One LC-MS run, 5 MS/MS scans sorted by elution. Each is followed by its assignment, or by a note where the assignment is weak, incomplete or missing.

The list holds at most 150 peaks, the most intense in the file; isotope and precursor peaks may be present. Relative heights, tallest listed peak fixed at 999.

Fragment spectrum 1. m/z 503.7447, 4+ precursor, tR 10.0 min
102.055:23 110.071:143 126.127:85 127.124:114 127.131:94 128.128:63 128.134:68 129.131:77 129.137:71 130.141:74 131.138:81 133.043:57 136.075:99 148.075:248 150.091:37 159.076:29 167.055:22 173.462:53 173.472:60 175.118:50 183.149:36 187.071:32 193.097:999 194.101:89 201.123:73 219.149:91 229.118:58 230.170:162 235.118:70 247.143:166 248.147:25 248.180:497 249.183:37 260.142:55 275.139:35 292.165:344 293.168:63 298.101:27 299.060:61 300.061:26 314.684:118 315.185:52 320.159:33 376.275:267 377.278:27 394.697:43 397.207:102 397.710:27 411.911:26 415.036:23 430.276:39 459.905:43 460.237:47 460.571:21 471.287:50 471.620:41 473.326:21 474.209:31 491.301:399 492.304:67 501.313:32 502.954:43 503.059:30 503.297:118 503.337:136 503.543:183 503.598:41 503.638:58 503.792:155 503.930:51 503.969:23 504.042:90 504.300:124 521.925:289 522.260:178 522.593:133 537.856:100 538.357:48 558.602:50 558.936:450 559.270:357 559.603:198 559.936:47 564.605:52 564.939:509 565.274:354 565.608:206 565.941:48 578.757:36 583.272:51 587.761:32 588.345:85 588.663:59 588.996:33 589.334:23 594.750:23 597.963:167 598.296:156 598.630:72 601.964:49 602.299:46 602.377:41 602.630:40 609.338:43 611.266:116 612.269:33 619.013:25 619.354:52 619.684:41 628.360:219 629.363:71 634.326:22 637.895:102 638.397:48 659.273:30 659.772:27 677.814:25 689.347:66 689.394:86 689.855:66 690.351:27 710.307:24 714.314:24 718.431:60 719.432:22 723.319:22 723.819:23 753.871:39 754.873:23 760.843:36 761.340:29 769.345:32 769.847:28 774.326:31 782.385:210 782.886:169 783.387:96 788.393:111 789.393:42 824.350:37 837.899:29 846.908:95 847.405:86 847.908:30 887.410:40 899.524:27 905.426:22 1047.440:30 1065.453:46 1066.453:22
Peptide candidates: none found

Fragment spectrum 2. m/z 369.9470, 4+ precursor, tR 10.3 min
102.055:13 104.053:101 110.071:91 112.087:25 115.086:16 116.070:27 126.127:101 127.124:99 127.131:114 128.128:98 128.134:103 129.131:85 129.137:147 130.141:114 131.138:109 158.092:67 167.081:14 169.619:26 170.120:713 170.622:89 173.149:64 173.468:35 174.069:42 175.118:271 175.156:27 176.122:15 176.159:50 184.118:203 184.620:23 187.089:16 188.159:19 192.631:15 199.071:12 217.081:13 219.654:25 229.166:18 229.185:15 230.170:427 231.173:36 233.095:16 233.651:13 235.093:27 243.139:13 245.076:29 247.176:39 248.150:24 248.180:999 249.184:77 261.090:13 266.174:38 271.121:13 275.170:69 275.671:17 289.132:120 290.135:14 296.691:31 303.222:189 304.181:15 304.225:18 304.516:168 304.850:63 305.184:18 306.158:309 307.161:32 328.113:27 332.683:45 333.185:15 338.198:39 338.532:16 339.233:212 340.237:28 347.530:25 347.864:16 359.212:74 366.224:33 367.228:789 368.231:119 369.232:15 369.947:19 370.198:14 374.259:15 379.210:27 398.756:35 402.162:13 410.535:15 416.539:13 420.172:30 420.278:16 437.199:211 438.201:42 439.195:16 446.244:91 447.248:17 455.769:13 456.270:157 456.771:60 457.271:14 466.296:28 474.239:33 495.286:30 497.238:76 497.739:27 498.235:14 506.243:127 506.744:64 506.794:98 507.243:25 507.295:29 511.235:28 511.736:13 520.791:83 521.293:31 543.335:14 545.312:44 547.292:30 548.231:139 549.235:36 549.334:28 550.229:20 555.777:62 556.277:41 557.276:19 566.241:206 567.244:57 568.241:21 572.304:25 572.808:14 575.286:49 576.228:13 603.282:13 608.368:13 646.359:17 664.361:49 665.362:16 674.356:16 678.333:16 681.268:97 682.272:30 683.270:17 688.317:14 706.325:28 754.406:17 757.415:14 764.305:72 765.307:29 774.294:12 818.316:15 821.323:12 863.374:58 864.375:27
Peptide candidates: unidentified

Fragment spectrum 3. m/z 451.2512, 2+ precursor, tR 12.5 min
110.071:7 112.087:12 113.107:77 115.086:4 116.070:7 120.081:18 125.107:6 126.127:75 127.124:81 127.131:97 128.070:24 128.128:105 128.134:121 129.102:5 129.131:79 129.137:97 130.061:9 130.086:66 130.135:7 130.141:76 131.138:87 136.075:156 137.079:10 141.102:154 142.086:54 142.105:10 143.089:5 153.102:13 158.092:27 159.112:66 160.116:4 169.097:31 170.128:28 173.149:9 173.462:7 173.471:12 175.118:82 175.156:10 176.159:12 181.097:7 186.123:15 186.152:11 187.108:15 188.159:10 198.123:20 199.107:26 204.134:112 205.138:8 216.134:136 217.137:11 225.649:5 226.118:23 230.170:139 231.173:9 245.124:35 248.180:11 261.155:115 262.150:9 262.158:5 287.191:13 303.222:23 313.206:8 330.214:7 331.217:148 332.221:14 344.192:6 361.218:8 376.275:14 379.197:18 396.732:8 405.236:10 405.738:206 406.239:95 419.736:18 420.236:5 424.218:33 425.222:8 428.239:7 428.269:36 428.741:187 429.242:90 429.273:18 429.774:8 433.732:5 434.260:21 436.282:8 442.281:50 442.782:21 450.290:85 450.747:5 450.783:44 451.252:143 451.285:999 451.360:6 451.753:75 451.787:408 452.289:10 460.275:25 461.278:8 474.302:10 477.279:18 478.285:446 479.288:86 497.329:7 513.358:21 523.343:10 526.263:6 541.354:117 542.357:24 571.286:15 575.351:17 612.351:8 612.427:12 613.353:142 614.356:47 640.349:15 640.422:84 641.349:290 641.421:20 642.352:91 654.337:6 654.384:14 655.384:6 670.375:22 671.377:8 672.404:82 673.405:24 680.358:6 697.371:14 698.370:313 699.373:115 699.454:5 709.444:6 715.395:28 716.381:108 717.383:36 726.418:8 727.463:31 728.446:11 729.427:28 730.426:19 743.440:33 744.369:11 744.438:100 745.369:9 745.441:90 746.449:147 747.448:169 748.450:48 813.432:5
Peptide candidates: no reliable match

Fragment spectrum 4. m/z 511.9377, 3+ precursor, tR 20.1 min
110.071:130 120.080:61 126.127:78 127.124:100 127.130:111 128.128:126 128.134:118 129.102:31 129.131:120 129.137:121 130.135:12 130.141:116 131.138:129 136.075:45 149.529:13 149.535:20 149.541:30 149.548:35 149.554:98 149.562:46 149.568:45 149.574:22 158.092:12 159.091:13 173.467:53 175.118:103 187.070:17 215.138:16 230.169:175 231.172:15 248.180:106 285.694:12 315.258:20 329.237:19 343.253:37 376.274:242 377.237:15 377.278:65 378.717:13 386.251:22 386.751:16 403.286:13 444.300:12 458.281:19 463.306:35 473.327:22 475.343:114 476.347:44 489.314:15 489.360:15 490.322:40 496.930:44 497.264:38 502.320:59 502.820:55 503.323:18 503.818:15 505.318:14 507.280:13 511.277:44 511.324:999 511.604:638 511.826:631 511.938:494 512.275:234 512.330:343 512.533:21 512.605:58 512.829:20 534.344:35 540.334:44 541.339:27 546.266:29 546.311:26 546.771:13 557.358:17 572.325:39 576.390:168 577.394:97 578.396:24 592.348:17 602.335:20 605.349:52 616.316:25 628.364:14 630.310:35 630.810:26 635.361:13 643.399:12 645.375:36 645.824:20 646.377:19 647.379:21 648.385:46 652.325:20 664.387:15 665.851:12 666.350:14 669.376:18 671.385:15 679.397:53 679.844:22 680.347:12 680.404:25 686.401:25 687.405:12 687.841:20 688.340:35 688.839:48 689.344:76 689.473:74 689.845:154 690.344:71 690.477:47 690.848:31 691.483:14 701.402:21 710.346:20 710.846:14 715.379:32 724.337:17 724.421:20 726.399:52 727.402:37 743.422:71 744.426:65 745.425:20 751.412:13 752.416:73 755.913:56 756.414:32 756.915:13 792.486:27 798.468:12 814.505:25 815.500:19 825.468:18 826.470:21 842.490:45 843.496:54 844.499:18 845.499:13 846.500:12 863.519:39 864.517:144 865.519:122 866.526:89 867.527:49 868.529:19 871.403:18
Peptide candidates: none found

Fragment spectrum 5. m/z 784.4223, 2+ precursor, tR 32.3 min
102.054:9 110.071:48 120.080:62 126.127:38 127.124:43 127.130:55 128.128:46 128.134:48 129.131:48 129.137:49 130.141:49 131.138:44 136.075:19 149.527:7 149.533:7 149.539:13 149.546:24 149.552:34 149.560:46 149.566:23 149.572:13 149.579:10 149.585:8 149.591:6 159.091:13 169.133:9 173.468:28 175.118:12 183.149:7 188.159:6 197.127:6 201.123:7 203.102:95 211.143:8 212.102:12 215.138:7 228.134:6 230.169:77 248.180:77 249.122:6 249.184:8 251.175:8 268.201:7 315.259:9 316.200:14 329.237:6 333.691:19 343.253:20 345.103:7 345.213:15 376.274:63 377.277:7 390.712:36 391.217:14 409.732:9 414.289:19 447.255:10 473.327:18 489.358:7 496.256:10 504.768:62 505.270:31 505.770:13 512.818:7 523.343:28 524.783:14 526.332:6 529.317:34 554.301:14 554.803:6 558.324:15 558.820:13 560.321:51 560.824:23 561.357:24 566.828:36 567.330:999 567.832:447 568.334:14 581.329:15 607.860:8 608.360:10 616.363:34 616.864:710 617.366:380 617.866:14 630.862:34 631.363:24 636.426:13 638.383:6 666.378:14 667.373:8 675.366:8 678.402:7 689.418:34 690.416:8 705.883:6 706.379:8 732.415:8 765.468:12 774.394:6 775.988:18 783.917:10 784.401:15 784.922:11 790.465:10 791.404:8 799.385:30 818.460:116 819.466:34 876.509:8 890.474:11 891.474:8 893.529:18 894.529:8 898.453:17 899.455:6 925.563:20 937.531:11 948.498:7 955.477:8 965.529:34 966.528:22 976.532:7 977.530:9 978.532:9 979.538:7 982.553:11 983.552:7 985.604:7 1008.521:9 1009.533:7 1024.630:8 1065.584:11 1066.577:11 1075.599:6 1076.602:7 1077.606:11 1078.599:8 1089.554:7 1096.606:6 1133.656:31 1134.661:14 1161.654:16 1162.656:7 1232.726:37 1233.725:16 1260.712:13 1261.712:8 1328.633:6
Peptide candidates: no confident match

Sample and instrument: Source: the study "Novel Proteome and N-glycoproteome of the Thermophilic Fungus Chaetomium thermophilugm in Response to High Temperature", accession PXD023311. The sample originates from Thermochaetoides thermophila. The sample: strain: CGMCC 3.17990; material: mycelium; medium: CCM medium; time: 3 days growth; temperature: 30, 50 and 55 °C mixed in one TMT set; fraction: 7. Peptides were generated by digestion with trypsin. The fragmentation method was HCD, and the measurements were made on Q Exactive Plus.